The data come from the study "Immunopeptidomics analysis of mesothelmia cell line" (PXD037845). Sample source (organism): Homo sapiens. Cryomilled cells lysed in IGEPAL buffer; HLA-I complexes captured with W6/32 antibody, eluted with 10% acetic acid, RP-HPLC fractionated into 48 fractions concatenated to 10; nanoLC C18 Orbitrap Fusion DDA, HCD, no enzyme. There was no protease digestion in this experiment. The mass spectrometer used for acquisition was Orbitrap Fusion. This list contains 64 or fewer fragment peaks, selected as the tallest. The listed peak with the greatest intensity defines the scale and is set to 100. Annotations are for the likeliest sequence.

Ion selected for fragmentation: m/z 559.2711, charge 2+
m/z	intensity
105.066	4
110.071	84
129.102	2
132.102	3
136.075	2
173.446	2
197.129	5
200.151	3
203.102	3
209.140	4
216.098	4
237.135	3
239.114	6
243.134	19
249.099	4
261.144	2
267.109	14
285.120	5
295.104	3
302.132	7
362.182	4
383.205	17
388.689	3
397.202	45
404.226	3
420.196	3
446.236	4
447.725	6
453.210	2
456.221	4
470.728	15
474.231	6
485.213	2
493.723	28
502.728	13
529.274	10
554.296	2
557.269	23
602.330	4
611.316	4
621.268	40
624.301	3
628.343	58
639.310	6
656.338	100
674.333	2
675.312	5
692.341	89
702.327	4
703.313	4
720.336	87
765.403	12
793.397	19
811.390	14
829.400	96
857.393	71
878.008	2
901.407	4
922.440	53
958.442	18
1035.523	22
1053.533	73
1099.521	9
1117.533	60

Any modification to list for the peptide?
Yes. To be listed: oxidation on M5.

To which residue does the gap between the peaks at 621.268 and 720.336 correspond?
Taking the difference yields 99.068, in agreement with valine (V), residue mass 99.068.

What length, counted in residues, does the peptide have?
Its length is 9 residues.

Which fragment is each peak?
132.102	y1 +L
261.144	y2 +E
474.231	b4
621.268	b5 +M[Oxidation]
720.336	b6 +V
857.393	b7 +H
493.723	b8 2+ +E
243.134	y2-H2O
456.221	b4-H2O
557.269	b5-CH4SO
302.132	b5-H2O 2+
656.338	b6-CH4SO
702.327	b6-H2O
703.313	b6-NH3
793.397	b7-CH4SO
420.196	b7-H2O 2+
922.440	b8-CH4SO
485.213	b8-NH3 2+
446.236	a4
692.341	a6
829.400	a7
1117.533	prec
110.071	imm H

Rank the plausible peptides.
RETSM[Oxidation]VHEL
Chance of being right: 0.99

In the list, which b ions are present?
b4, b5, b6, b7 and b8.

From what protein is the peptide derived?
Protein transport protein Sec61 subunit alpha isoform 1 (SEC61A1, P61619), residues 405 to 413.

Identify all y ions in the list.
y1 and y2.